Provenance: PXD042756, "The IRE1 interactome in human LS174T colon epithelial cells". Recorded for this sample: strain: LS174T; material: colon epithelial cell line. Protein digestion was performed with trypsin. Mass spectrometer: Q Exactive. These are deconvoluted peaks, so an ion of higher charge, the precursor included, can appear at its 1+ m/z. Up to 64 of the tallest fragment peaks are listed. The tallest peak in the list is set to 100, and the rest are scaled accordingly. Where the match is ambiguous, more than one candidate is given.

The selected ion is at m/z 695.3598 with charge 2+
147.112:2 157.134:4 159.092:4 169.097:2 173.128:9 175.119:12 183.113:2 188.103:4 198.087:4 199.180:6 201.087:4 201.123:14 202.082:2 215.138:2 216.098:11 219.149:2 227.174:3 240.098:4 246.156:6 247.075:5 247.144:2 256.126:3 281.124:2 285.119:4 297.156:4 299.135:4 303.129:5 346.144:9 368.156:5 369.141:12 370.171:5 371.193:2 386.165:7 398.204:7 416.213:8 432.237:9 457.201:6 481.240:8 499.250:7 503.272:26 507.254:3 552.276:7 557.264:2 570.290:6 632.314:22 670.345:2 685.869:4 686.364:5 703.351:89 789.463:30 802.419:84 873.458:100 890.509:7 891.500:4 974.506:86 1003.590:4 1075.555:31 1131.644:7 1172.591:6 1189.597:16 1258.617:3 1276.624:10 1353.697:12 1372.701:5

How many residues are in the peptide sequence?
Peptide length = 13 residues.

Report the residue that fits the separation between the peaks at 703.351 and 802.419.
The gap comes to 99.068. The residue that fits is valine (V), residue mass 99.068.

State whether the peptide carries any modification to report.
No, nothing to report.

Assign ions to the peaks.
mz,ion
873.46,y8
703.35,y6
974.51,y9
802.42,y7
1075.56,y10
503.27,y4
632.31,y5
1189.60,y11
201.12,b2
175.12,y1
216.10,internal NT
1276.62,y12
432.24,y3
173.13,a2
416.21,b4
398.20,b4-H2O
499.25,b5-H2O
570.29,b6-H2O
246.16,y2
303.13,internal SNT
297.16,b3-H2O
198.09,internal NT-H2O
285.12,internal SNT-H2O
188.10,internal NT-CO
201.09,internal AE
159.09,W immonium
1258.62,y12-H2O
202.08,internal SN
670.35,b7-NH3
183.11,b2-H2O
371.19,internal AVAE

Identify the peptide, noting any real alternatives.
LSNTTAVAEAWAR
ID confidence: 99%

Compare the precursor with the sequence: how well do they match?
Error in ppm: +0.2 (calculated m/z 695.3597).

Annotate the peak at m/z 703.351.
That peak, m/z 703.351, is y6: the last 6 residues (AEAWAR), charge 1+.

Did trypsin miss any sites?
No site was missed.

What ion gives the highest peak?
The ion y8 accounts for m/z 873.458: the last 8 residues (AVAEAWAR), charge 1+.